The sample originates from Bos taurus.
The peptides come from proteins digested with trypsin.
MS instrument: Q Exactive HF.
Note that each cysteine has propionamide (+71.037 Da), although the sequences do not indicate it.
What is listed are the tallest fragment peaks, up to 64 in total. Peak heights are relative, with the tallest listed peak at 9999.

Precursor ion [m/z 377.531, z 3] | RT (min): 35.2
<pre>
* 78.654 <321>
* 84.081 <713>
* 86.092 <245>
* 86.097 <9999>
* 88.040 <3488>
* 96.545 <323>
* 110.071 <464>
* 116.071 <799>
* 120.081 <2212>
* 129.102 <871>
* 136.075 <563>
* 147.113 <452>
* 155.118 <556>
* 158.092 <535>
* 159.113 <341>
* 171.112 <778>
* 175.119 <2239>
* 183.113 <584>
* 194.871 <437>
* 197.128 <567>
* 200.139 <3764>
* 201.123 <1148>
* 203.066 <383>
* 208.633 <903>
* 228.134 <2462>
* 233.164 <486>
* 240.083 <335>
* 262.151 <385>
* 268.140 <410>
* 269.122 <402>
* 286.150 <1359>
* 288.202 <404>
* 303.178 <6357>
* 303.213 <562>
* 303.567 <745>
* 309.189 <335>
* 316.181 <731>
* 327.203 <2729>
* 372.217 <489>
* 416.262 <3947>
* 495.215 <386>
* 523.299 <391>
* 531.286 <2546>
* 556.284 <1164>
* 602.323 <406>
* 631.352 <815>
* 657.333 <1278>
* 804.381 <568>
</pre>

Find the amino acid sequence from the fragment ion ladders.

At charge 3+, a precursor m/z of 377.531 gives a neutral mass of 1129.571 Da.

y ions read from the C-terminal end; the starting point is water plus a proton (19.018):
y1 175.119: +156.101 = R
y2 303.178: +128.059 = Q
y3 416.262: +113.084 = L/I
y4 531.286: +115.024 = D
y5 602.323: +71.037 = A
y7 804.381: +202.058 = a mass that would fit A + M, or D + S
Taking the last y ion from MH+ leaves 326.20 = a gap of unknown composition

We read the b series from the N-terminus, starting from a proton (1.007):
b2 228.134: +227.127 = a mass that would fit A + R, or L/I + N, or Q + V
b3 327.203: +99.069 = V

These singly charged ions give only part of the sequence: {227.127}V{202.058}ADLQR. Each L may be isoleucine.

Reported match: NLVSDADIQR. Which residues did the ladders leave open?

NL weighs 227.127, for the gap of 227.127.
SD weighs 202.059, for the gap of 202.058.
Its calculated mass is 1129.573 Da, and the precursor gives 1129.571.

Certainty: 0.99
Ions assigned: imm(L/I) (86.097), y2 (303.178), y3 (416.262), a2 (200.139), imm(D) (88.040), b3 (327.203), y4 (531.286), b2 (228.134), y1 (175.119), y2-NH3 (286.150), y3++ (208.633), y7 (804.381), y1-NH3 (158.092), y5 (602.323), int SD (203.066), b3-H2O (309.189)